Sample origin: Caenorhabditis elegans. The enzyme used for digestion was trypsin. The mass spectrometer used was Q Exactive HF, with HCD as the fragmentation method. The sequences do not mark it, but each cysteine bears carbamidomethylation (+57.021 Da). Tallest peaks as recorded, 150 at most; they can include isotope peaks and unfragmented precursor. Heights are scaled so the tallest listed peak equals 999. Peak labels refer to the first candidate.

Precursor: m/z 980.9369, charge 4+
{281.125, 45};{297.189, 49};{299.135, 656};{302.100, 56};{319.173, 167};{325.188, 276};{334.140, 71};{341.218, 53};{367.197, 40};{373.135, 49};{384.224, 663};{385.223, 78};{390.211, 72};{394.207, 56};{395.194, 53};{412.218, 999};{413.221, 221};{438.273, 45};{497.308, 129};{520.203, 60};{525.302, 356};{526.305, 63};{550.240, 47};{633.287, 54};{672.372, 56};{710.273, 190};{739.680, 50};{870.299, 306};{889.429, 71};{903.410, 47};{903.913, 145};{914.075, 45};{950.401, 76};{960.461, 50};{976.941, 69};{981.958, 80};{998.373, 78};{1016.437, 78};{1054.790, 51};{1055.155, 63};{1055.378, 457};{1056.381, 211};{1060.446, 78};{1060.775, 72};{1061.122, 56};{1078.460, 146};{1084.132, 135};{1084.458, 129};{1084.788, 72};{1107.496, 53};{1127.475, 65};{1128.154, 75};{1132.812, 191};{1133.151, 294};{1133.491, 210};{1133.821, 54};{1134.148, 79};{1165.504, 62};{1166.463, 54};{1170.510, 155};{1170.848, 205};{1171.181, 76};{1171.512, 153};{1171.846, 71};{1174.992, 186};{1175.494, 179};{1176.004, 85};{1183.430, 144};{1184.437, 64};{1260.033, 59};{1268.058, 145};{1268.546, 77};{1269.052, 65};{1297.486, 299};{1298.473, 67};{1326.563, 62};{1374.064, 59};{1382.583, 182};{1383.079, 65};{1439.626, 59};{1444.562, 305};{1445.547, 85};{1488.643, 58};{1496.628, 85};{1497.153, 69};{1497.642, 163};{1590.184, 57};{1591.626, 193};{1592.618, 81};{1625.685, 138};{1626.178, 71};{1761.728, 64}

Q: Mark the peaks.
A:
  319.173 y3
  390.211 y4
  550.240 y5
  710.273 y6
  870.299 y7
  998.373 y8
  1055.378 y9
  1183.430 y10
  1297.486 y11
  1444.562 y12
  1591.626 y13
  1761.728 y15
  1174.992 y20++
  1268.058 y22++
  1382.583 y24++
  1496.628 y26++
  1132.812 y30+++
  1170.510 y31+++
  299.135 b3
  412.218 b4
  525.302 b5
  672.372 b6
  739.680 b21+++
  1166.463 y20-NH3++
  1374.064 y24-NH3++
  281.125 b3-H2O
  394.207 b4-H2O
  395.194 b4-NH3
  384.224 a4
  497.308 a5
  302.100 internal DAD
  325.188 internal PNI
  334.140 internal FAD
  341.218 internal NII
  373.135 internal ADAD
  438.273 internal PNII
  385.223 a4 isotope
  413.221 b4 isotope
  526.305 b5 isotope
  1056.381 y9 isotope
  1133.151 y30+++ isotope
  1133.491 y30+++ 2nd isotope
  1133.821 y30+++ 3rd isotope
  1170.848 y31+++ isotope
  1171.181 y31+++ 2nd isotope
  1171.512 y31+++ 3rd isotope
  1175.494 y20++ isotope
  1176.004 y20++ 2nd isotope
  1184.437 y10 isotope
  1383.079 y24++ isotope
  1592.618 y13 isotope

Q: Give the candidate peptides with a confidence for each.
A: SPNIIFADADLNDSVHQANHGLFFNQGQCCCAGSR (high, 99%)

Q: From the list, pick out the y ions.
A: y3, y4, y5, y6, y7, y8, y9, y10, y11, y12, y13, y15, y20, y22, y24, y26, y30 and y31.

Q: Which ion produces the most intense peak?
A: Assignment for m/z 412.218: b4, i.e. the first 4 residues (SPNI), charge 1+.

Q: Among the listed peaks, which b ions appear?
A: b3, b4, b5, b6 and b21.